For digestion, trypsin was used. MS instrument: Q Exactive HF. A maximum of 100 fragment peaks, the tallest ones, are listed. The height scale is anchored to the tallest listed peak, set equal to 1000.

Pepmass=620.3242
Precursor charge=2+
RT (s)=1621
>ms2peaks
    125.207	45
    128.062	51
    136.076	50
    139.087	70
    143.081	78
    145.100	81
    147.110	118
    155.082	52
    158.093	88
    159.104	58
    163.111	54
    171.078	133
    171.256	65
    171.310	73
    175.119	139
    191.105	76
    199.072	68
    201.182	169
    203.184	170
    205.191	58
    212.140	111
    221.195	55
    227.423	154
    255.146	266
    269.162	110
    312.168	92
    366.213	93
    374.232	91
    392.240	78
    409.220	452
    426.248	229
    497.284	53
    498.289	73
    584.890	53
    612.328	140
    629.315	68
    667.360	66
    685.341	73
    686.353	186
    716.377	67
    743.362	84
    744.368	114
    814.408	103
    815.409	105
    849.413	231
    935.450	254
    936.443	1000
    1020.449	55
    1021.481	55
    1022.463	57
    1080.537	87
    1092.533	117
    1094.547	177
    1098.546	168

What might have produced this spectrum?
(itraq8)-SYGMAPGPR, 0.99

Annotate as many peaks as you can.
175.119 -> y_1; 426.248 -> y_4; 497.284 -> y_5; 685.341 -> y_7; 392.240 -> b_1; 612.328 -> b_3; 743.362 -> b_4; 814.408 -> b_5; 158.093 -> y_1-NH3; 255.146 -> y_2-NH3; 312.168 -> y_3-NH3; 409.220 -> y_4-NH3; 136.076 -> imm Y; 815.409 -> b_5+i

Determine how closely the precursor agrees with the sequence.
Calc. m/z 620.3265, error -3.7 ppm.

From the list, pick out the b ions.
b1, b3, b4 and b5.